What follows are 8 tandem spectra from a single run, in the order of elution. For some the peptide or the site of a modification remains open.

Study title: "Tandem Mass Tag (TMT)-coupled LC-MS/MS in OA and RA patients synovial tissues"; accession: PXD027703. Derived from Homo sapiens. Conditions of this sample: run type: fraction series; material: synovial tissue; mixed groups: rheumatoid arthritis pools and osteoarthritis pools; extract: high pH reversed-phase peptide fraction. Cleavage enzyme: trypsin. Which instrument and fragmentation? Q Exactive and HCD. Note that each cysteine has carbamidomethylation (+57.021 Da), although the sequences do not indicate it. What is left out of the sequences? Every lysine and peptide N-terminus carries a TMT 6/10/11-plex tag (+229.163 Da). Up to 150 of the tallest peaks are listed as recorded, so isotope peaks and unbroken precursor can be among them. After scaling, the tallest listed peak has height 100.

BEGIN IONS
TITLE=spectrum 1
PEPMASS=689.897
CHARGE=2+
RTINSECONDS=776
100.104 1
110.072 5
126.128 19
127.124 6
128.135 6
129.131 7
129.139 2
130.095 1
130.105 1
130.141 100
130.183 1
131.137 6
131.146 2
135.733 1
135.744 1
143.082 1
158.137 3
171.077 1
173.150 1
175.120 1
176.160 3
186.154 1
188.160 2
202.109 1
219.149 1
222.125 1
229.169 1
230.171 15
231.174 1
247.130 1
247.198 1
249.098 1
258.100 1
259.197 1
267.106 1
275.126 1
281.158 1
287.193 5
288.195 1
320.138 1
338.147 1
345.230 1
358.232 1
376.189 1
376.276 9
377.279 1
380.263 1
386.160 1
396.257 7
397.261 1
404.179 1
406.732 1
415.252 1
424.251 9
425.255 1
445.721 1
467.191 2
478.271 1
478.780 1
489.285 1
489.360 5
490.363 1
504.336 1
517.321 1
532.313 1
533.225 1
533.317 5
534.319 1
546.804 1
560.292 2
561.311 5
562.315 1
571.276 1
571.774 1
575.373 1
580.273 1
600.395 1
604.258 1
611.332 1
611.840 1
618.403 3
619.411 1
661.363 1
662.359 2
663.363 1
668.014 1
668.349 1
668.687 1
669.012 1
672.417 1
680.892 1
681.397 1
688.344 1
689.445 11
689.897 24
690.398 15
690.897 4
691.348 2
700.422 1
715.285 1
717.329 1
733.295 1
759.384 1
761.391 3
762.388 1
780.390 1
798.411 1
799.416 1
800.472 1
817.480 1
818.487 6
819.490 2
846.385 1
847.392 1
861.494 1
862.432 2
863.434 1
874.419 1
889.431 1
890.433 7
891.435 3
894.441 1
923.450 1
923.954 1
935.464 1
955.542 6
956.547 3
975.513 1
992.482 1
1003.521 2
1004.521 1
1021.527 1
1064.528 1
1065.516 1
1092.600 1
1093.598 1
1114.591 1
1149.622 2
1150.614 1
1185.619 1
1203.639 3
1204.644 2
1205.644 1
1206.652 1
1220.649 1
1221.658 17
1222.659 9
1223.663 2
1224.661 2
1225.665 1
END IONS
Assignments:
110.072	imm(H)
126.128	reporter
127.124	reporter
128.135	reporter
129.131	reporter
129.139	reporter
130.141	reporter
131.137	reporter
131.146	reporter
230.171	tag ion
231.174	tag ion isotope
247.130	internal HH-CO
259.197	a1
275.126	internal HH
287.193	b1
288.195	b1 isotope
320.138	internal HEA-H2O
338.147	internal HEA
376.276	y1
377.279	y1 isotope
396.257	a2
397.261	a2 isotope
424.251	b2
425.255	b2 isotope
445.721	b6++
467.191	internal HEAE
478.271	y6++
489.360	y2
490.363	y2 isotope
533.317	a3
534.319	a3 isotope
546.804	y7++
561.311	b3
562.315	b3 isotope
600.395	y3-H2O
618.403	y3
619.411	y3 isotope
672.417	y4-NH3
680.892	precursor-H2O++
681.397	precursor-H2O++ isotope
689.897	precursor++
690.398	precursor++ isotope
690.897	precursor++ 2nd isotope
761.391	b5
762.388	b5 isotope
800.472	y5-H2O
818.487	y5
819.490	y5 isotope
862.432	a6
863.434	a6 isotope
890.433	b6
891.435	b6 isotope
955.542	y6
956.547	y6 isotope
1003.521	b7
1004.521	b7 isotope
1092.600	y7
1093.598	y7 isotope
Likeliest peptide: GHHEAEIK (prob. 0.55); GHHEAELK (prob. 0.40)
Leucine and isoleucine cannot be told apart here.

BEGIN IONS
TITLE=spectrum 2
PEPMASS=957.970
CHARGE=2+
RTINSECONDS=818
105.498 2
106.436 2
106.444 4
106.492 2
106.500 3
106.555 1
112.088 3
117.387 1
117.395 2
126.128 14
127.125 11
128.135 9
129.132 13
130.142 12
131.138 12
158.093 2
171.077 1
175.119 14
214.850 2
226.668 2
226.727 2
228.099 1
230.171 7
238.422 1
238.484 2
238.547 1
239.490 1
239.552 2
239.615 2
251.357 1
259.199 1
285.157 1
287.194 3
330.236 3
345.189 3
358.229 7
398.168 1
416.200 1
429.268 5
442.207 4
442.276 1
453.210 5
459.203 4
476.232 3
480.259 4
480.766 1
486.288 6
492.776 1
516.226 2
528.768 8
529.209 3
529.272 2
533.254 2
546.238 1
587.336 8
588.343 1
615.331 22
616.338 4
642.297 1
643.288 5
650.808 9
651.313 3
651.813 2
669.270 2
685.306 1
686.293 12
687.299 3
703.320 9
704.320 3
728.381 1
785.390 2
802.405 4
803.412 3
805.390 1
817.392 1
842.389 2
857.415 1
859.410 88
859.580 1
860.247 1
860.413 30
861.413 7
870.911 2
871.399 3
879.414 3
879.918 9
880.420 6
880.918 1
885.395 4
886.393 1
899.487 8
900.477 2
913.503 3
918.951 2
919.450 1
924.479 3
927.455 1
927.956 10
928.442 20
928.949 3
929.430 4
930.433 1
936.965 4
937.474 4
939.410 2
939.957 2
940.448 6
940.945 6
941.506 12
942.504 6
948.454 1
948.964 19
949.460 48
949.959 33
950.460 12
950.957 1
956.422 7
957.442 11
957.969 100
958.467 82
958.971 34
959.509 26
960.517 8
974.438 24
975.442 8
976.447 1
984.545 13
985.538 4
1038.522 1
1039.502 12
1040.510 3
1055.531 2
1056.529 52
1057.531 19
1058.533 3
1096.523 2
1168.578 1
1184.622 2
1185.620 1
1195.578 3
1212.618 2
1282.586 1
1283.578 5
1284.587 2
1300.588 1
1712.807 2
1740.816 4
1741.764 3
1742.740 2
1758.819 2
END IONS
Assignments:
112.088	imm(R-NH3)
126.128	reporter
127.125	reporter
128.135	reporter
129.132	reporter
130.142	reporter
131.138	reporter
158.093	y1-NH3
171.077	internal P(ox)G
175.119	y1
228.099	internal P(ox)GG
230.171	tag ion
259.199	a1
287.194	b1
330.236	a2
358.229	b2
398.168	internal P(ox)GGP(ox)G
429.268	b3
442.207	internal P(ox)GRD
459.203	y4-NH3
476.232	y4
486.288	b4
516.226	y5-NH3
528.768	b9++
529.209	internal P(ox)GGP(ox)GM
529.272	b9++ isotope
533.254	y5
587.336	a5
588.343	a5 isotope
615.331	b5
616.338	b5 isotope
642.297	y13-NH3++
650.808	y13++
651.313	y13++ isotope
651.813	y13++ 2nd isotope
686.293	y7-NH3
687.299	y7-NH3 isotope
703.320	y7
704.320	y7 isotope
728.381	b6
805.390	b16++
842.389	y9-NH3
859.410	y9
860.413	y9 isotope
861.413	y9 2nd isotope
870.911	b17++
913.503	a8
924.479	b8-NH3
941.506	b8
942.504	b8 isotope
948.964	precursor-H2O++
949.460	precursor-NH3++
949.959	precursor-NH3++ isotope
950.460	precursor-NH3++ 2nd isotope
950.957	precursor-NH3++ 3rd isotope
957.969	precursor++
958.467	precursor++ isotope
958.971	precursor++ 2nd isotope
974.438	y10
975.442	y10 isotope
976.447	y10 2nd isotope
1038.522	b9-H2O
1039.502	b9-NH3
1040.510	b9-NH3 isotope
1056.529	b9
1057.531	b9 isotope
1058.533	b9 2nd isotope
1096.523	b10-NH3
1184.622	a11
1185.620	a11 isotope
1195.578	b11-NH3
1212.618	b11
1282.586	y13-H2O
1283.578	y13-NH3
1284.587	y13-NH3 isotope
1740.816	b17
Likeliest peptide: GAAGEP(ox)GRDGVP(ox)GGP(ox)GMR (prob. 0.70)

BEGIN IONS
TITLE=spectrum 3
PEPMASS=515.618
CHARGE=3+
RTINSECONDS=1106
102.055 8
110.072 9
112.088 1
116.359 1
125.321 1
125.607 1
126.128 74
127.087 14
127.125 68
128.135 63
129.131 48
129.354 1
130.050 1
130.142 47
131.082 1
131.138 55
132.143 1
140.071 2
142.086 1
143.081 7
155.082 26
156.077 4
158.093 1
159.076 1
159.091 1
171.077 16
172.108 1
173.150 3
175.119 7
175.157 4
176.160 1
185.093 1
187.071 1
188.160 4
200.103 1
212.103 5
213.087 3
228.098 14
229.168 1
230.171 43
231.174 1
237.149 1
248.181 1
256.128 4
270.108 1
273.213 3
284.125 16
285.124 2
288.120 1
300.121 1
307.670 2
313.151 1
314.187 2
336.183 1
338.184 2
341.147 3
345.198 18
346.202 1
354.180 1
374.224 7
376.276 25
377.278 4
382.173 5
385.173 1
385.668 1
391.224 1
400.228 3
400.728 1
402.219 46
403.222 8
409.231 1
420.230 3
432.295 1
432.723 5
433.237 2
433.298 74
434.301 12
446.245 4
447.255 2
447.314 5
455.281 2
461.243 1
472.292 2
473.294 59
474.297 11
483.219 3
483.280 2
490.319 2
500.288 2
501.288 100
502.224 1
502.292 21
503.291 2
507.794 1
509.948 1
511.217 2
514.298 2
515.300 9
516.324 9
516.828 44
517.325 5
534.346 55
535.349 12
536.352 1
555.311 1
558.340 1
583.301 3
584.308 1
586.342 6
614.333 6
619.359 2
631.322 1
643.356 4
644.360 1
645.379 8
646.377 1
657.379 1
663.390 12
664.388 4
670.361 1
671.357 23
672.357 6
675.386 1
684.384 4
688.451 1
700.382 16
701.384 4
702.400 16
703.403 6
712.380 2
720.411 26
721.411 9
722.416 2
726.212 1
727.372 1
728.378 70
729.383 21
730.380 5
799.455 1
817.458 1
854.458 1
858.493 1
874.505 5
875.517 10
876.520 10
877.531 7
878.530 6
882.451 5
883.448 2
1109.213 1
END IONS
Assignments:
102.055	imm(E)
126.128	reporter
127.087	internal GP-CO
127.125	reporter
128.135	reporter
129.131	reporter
130.142	reporter
131.082	internal TG-CO
131.138	reporter
132.143	reporter isotope
143.081	internal P(ox)G-CO
155.082	internal GP
159.076	internal TG
171.077	internal P(ox)G
187.071	internal GE
212.103	internal GGP
228.098	internal P(ox)GG
230.171	tag ion
231.174	tag ion isotope
270.108	internal GET-H2O
284.125	internal PGE
288.120	internal GET
341.147	internal GPGE
345.198	b1
346.202	b1 isotope
374.224	a2
376.276	y1
377.278	y1 isotope
382.173	internal P(ox)GGPG
385.173	internal PGET
400.228	y6-H2O++
400.728	y6-H2O++ isotope
402.219	b2
403.222	b2 isotope
409.231	y6++
433.298	y2
434.301	y2 isotope
473.294	a3
474.297	a3 isotope
483.280	b3-H2O
501.288	b3
502.292	b3 isotope
503.291	b3 2nd isotope
511.217	internal P(ox)GGPGE
534.346	y3
535.349	y3 isotope
536.352	y3 2nd isotope
586.342	a4
614.333	b4
645.379	y4-H2O
663.390	y4
664.388	y4 isotope
671.357	b5
672.357	b5 isotope
700.382	a6
701.384	a6 isotope
702.400	y5-H2O
703.403	y5-H2O isotope
720.411	y5
721.411	y5 isotope
722.416	y5 2nd isotope
728.378	b6
729.383	b6 isotope
730.380	b6 2nd isotope
799.455	y6-H2O
817.458	y6
854.458	a8
882.451	b8
883.448	b8 isotope
Likeliest peptide: DGVP(ox)GGPGETGK (prob. 0.90)
PTMs: oxidation on P4 | Calculated monoisotopic mass: 1543.8248 Da | Explained intensity: 83% | Organism: Homo sapiens | Stretches of unproven order: none

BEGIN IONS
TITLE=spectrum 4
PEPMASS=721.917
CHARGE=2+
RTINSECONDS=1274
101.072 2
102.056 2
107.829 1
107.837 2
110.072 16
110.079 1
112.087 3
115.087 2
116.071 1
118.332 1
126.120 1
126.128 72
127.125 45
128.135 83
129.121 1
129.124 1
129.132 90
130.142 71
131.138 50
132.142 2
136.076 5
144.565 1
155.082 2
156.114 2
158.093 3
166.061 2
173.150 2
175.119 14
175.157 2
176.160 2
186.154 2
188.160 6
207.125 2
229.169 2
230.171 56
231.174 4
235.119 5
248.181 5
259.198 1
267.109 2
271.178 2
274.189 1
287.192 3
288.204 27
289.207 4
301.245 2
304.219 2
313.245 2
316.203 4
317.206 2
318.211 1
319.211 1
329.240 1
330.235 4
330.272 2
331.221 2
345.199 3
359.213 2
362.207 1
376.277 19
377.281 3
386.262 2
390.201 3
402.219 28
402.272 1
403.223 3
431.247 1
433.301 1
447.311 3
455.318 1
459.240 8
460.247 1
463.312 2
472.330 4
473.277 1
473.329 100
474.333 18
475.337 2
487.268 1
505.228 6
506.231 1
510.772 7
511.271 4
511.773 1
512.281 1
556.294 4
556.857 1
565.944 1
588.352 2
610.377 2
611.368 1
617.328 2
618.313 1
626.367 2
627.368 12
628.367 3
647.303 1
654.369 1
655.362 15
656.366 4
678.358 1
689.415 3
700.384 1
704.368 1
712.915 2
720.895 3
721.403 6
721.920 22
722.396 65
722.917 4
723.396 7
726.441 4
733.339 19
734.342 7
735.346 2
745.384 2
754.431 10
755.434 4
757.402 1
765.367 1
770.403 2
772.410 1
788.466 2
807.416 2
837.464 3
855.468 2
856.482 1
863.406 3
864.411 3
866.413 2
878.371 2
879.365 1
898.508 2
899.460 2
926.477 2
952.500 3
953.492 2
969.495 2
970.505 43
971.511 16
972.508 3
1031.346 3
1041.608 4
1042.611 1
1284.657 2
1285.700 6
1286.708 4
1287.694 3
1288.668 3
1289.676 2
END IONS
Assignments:
126.120	reporter
126.128	reporter
127.125	reporter
128.135	reporter
129.132	reporter
130.142	reporter
131.138	reporter
132.142	reporter isotope
155.082	internal GP
230.171	tag ion
231.174	tag ion isotope
259.198	a1
287.192	b1
376.277	y1
377.281	y1 isotope
402.219	b2
403.223	b2 isotope
431.247	a3
455.318	y2-H2O
459.240	b3
460.247	b3 isotope
473.329	y2
474.333	y2 isotope
475.337	y2 2nd isotope
556.294	b4
588.352	y3
627.368	a5
628.367	a5 isotope
655.362	b5
656.366	b5 isotope
712.915	precursor-H2O++
721.920	precursor++
726.441	a6
754.431	b6
755.434	b6 isotope
788.466	y5
837.464	b7-H2O
952.500	b8-H2O
970.505	b8
971.511	b8 isotope
972.508	b8 2nd isotope
1041.608	y8
1042.611	y8 isotope
Likeliest peptide: GDGPVVTDPK (prob. 0.99)
PTMs: only the fixed ones | Calculated monoisotopic mass: 1441.8182 Da | Explained intensity: 69% | Organism: Homo sapiens | Specificity: one end was not made by the enzyme | Stretches of unproven order: none

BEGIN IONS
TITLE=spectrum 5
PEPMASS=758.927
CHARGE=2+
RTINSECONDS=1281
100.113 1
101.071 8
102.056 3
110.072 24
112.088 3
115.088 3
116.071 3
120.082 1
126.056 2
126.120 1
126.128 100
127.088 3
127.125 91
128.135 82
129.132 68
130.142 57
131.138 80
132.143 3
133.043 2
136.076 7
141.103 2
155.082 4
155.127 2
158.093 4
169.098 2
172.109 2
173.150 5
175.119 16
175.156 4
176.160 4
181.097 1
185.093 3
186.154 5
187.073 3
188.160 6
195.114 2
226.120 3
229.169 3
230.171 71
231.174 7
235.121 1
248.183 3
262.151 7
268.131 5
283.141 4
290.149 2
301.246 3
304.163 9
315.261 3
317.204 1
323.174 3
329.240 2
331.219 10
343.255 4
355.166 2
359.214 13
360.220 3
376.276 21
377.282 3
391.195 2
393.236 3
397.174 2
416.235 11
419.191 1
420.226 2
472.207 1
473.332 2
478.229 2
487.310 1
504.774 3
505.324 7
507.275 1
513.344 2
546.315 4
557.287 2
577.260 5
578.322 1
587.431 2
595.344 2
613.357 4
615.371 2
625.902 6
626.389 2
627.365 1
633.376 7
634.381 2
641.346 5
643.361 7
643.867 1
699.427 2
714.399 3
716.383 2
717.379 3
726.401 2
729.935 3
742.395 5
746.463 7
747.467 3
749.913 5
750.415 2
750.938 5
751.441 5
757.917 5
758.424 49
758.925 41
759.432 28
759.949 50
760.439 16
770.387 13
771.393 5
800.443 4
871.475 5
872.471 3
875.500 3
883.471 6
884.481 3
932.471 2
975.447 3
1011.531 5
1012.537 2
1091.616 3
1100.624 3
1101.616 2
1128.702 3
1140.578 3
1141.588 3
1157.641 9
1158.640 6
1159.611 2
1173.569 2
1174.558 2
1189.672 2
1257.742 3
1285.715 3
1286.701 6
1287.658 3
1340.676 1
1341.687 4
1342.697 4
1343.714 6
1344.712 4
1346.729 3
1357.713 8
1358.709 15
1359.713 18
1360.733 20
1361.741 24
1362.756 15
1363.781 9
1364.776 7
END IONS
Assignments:
101.071	imm(Q)
102.056	imm(E)
126.120	reporter
126.128	reporter
127.125	reporter
128.135	reporter
129.132	reporter
130.142	reporter
131.138	reporter
132.143	reporter isotope
230.171	tag ion
231.174	tag ion isotope
283.141	internal GPQ
331.219	a1
359.214	b1
360.220	b1 isotope
376.276	y1
377.282	y1 isotope
416.235	b2
487.310	y2-H2O
505.324	y2
615.371	y3-H2O
633.376	y3
634.381	y3 isotope
641.346	b4
742.395	a5
746.463	y4
747.467	y4 isotope
749.913	precursor-NH3++
750.415	precursor-NH3++ isotope
758.424	precursor++
758.925	precursor++ isotope
759.432	precursor++ 2nd isotope
770.387	b5
771.393	b5 isotope
875.500	y5
883.471	b6
884.481	b6 isotope
1011.531	b7
1012.537	b7 isotope
1100.624	y7
1140.578	b8
1141.588	b8 isotope
1157.641	y8
1158.640	y8 isotope
Likeliest peptide: EGPQELQEK selected as M+1 (prob. 0.99)
PTMs: only the fixed ones | Calculated monoisotopic mass: 1514.8346 Da | Explained intensity: 63% | Organism: Homo sapiens | Stretches of unproven order: P3-Q4

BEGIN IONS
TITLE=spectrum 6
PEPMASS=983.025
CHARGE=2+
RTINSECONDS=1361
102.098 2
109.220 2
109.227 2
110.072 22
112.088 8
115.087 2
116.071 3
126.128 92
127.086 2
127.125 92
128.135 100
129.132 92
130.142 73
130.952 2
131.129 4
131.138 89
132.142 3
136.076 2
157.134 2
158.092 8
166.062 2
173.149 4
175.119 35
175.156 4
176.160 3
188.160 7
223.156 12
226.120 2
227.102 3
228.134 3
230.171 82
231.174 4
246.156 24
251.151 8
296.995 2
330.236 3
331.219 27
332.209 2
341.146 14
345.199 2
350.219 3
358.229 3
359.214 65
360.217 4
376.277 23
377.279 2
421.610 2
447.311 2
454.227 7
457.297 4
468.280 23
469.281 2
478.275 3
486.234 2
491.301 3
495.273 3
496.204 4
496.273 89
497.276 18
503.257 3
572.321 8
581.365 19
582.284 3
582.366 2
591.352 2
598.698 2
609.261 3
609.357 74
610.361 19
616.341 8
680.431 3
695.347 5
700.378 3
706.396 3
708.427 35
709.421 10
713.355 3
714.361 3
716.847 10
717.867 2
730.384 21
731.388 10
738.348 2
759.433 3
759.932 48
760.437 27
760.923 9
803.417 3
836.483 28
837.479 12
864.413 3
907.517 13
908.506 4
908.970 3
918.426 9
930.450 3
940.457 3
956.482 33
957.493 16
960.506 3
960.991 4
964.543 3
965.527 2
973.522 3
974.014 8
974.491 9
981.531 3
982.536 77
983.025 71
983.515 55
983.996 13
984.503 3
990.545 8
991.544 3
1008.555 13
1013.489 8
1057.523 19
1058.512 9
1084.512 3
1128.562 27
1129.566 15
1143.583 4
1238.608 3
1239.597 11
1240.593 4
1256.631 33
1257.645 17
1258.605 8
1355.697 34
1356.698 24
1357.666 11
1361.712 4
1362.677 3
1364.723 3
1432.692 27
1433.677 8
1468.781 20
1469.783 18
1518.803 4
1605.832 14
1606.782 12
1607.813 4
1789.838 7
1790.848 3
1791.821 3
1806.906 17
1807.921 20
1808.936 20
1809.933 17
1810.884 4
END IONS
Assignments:
110.072	imm(H)
112.088	imm(R-NH3)
126.128	reporter
127.125	reporter
128.135	reporter
129.132	reporter
130.142	reporter
131.138	reporter
132.142	reporter isotope
158.092	y1-NH3
175.119	y1
223.156	internal HL-CO
227.102	internal PE
228.134	internal VQ
230.171	tag ion
231.174	tag ion isotope
246.156	y2
251.151	internal HL
331.219	a1
341.146	internal PEN
350.219	internal HLV
359.214	b1
360.217	b1 isotope
454.227	internal PENL
468.280	a2
469.281	a2 isotope
478.275	internal HLVQ
486.234	y4-NH3
496.273	b2
497.276	b2 isotope
503.257	y4
581.365	a3
582.284	internal PENLQ
582.366	a3 isotope
591.352	b3-H2O
609.357	b3
610.361	b3 isotope
616.341	y5
680.431	a4
708.427	b4
713.355	y6-NH3
714.361	y6-NH3 isotope
730.384	y6
731.388	y6 isotope
803.417	y14++
836.483	b5
837.479	b5 isotope
907.517	b6
956.482	y8
957.493	y8 isotope
973.522	precursor-H2O++
974.014	precursor-NH3++
990.545	b7-H2O
991.544	b7-H2O isotope
1008.555	b7
1057.523	y9
1128.562	y10
1129.566	y10 isotope
1238.608	y11-H2O
1239.597	y11-NH3
1240.593	y11-NH3 isotope
1256.631	y11
1257.645	y11 isotope
1355.697	y12
1356.698	y12 isotope
1468.781	y13
1469.783	y13 isotope
1605.832	y14
Likeliest peptide: EHLVQATPENLQEAR selected as M+1 (prob. 0.99)
PTMs: only the fixed ones | Calculated monoisotopic mass: 1963.0326 Da | Explained intensity: 69% | Organism: Homo sapiens | Stretches of unproven order: P8-E9, Q12-E13

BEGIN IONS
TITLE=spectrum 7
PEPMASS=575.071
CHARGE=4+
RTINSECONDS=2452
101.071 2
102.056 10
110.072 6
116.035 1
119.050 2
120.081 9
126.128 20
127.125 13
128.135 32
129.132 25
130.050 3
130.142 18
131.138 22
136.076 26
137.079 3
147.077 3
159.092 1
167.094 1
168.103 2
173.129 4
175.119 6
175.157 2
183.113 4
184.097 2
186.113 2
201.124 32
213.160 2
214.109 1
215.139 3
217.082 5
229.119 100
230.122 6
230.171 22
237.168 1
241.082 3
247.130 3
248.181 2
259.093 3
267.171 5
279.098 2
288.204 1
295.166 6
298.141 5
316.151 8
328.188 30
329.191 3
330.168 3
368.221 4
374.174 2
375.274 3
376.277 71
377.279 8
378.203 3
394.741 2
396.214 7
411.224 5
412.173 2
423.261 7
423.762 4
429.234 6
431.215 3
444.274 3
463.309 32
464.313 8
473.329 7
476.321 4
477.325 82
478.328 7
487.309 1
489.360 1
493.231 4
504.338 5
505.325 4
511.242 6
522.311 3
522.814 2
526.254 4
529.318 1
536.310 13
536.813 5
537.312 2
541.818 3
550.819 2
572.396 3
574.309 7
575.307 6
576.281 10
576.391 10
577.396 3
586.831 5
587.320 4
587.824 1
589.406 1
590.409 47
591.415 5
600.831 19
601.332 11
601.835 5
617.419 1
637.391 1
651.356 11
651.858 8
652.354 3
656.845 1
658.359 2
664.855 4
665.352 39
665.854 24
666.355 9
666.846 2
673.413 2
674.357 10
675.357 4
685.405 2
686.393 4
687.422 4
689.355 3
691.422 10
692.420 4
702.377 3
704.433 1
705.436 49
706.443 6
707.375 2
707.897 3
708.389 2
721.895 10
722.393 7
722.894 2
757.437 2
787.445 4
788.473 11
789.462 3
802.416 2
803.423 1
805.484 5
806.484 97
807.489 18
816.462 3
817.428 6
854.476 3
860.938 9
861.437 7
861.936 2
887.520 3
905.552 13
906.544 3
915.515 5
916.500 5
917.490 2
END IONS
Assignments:
102.056	imm(E)
126.128	reporter
127.125	reporter
128.135	reporter
129.132	reporter
130.142	reporter
131.138	reporter
136.076	imm(Y)
137.079	imm(Y) isotope
230.171	tag ion
298.141	internal DLS-H2O
316.151	internal DLS
376.277	y1
377.279	y1 isotope
423.261	b3++
423.762	b3++ isotope
463.309	y2
464.313	y2 isotope
536.310	b5++
536.813	b5++ isotope
537.312	b5++ 2nd isotope
600.831	b6++
601.332	b6++ isotope
601.835	b6++ 2nd isotope
656.845	b7-NH3++
665.352	b7++
665.854	b7++ isotope
666.355	b7++ 2nd isotope
673.413	y4-H2O
691.422	y4
692.420	y4 isotope
721.895	b8++
722.393	b8++ isotope
722.894	b8++ 2nd isotope
860.938	b10++
861.437	b10++ isotope
861.936	b10++ 2nd isotope
917.490	b11++
Likeliest peptide: EKEPEEELYDLSK selected as M+1 (prob. 0.99)
PTMs: only the fixed ones | Calculated monoisotopic mass: 2295.2454 Da | Explained intensity: 38% | Organism: Homo sapiens | Stretches of unproven order: E1-E3, P4-E5

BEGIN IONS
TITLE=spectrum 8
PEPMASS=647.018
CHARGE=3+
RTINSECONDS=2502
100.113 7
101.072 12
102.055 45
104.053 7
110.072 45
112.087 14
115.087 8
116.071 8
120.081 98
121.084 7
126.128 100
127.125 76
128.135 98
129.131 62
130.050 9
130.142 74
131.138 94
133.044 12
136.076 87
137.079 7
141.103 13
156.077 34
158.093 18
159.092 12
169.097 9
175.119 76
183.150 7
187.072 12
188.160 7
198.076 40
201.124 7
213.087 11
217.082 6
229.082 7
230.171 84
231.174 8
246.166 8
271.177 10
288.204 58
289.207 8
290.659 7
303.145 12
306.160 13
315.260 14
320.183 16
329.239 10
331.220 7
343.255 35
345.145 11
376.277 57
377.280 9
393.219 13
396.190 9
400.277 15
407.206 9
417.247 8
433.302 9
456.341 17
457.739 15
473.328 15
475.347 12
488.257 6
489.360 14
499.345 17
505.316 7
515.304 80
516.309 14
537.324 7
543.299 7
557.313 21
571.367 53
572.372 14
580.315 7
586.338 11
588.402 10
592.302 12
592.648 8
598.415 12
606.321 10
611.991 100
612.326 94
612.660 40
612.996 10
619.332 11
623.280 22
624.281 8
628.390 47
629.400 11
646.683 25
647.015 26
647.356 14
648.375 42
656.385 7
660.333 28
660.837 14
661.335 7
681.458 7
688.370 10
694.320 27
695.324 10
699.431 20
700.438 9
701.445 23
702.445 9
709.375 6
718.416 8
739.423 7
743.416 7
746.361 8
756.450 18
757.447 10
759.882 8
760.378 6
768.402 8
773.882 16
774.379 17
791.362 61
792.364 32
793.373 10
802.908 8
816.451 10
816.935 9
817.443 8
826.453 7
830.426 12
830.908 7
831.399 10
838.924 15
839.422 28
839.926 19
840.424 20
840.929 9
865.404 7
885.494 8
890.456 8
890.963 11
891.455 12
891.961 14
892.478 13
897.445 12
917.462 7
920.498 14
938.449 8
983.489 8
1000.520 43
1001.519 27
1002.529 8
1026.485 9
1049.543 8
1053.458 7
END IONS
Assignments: none made
Likeliest peptide: no confident match